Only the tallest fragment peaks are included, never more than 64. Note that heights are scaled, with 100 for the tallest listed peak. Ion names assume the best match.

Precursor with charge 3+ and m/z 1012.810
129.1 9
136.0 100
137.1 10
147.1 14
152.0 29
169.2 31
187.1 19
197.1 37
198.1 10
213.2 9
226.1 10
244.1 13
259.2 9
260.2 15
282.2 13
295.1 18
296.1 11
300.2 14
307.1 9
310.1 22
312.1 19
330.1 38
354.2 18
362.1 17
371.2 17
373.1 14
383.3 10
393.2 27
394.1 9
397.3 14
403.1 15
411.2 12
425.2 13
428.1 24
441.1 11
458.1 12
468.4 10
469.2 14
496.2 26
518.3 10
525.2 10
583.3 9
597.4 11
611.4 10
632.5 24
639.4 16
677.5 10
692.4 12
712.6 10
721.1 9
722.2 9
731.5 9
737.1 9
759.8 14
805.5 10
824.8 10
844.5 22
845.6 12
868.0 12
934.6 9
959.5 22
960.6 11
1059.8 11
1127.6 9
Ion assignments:
  147.1 y1 +K
  260.2 y2 +L
  518.3 y4 +EE
  731.5 y6 +VN
  844.5 y7 +L
  959.5 y8 +D
  187.1 b2 +AD
  300.2 b3 +L
  397.3 b4 +P
  496.2 b5 +V
  129.1 y1-H2O
  371.2 y3-H2O
  1127.6 y10-H3PO4
  169.2 b2-H2O
  282.2 b3-H2O
  692.4 b7-H2O
  805.5 b8-H2O
  845.6 y7 13C
  960.6 y8 13C
Candidates:
- ADLPVITIDPASPQS[+79.9663]PES[+79.9663]VDLVNEELK, weak, 50%
- ADLPVITIDPAS[+79.9663]PQS[+79.9663]PESVDLVNEELK, very weak, 20%
- ADLPVITIDPAS[+79.9663]PQSPES[+79.9663]VDLVNEELK, very weak, 15%
- ADLPVIT[+79.9663]IDPASPQS[+79.9663]PESVDLVNEELK, very weak, 5%
Protein: Sodium/hydrogen exchanger 1 (Slc9a1, Q61165) | Location: 716-742 | Protein's organism: Mus musculus

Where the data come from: The material is from Mus musculus. Acquisition was done on Orbitrap Fusion Lumos. Fragment masses are of low resolution, good to about 0.5 m/z.